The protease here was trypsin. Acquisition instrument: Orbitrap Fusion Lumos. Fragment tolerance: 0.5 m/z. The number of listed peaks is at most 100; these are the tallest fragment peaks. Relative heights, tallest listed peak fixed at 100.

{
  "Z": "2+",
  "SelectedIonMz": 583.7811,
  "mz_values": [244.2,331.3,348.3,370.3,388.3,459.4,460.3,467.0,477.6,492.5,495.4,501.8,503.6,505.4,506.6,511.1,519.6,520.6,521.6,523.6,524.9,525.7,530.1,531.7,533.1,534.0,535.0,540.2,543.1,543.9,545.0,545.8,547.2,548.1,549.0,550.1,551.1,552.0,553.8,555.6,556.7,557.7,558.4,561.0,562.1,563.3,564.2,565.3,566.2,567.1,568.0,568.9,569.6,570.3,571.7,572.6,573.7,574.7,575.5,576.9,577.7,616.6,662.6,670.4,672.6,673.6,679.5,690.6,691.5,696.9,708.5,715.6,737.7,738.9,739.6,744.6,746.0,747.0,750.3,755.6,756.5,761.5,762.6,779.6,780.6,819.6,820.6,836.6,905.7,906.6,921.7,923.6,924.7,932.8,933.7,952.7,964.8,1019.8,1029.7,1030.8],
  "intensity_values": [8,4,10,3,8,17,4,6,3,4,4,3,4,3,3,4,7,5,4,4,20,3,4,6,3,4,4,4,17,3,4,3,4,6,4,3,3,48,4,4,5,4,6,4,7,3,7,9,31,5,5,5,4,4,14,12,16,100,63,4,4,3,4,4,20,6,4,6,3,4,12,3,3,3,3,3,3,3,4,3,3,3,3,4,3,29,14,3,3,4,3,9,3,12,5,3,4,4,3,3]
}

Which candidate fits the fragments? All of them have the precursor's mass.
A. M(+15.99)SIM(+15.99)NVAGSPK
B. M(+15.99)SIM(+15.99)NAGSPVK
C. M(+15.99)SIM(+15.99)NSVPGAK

A, M(+15.99)SIM(+15.99)NVAGSPK.

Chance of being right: 99%
Identified fragments:
574.7	p-H2O(2+)
819.6	y8
672.6	y7
459.4	y5
820.6	y8 M+1
708.5	b6
932.8	y9
348.3	b3
923.6	b9
244.2	y2
388.3	y4
673.6	y7 M+1
933.7	y9 M+1
460.3	y5 M+1
779.6	b7
495.4	b4
761.5	b7-H2O
836.6	b8
924.7	b9 M+1